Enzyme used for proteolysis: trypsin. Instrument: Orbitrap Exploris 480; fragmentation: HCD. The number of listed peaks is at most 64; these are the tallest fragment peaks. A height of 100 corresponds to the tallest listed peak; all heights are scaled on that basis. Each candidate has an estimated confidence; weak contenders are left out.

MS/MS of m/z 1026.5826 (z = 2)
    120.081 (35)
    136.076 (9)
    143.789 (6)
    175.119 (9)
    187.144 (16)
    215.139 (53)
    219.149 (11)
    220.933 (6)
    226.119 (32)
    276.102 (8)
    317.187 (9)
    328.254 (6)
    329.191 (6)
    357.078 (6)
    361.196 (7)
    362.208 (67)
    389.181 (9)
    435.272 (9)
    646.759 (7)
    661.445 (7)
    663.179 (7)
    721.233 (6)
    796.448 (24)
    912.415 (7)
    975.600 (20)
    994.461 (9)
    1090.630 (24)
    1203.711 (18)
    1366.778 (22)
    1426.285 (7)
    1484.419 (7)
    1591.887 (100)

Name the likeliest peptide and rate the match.
TLFVPQYLDSNLLIFIR, almost certain, 99%

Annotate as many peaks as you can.
  1591.887 y13
  362.208 b3
  215.139 b2
  120.081 imm F
  226.119 internal-PQ
  1090.630 y9
  796.448 y13²⁺
  1366.778 y11
  975.600 y8
  1203.711 y10
  187.144 a2
  175.119 y1
  389.181 internal-PQY
  136.076 imm Y
  435.272 y3
  661.445 y5

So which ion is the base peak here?
At m/z 1591.887 the ion is y13, which denotes the last 13 residues (PQYLDSNLLIFIR), charge 1+.

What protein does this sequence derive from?
Cupin type-1 domain-containing protein (HID58_026187, A0ABQ8CN70, Brassica napus), residues 86 to 102 (other genes whose proteins hold it: 1).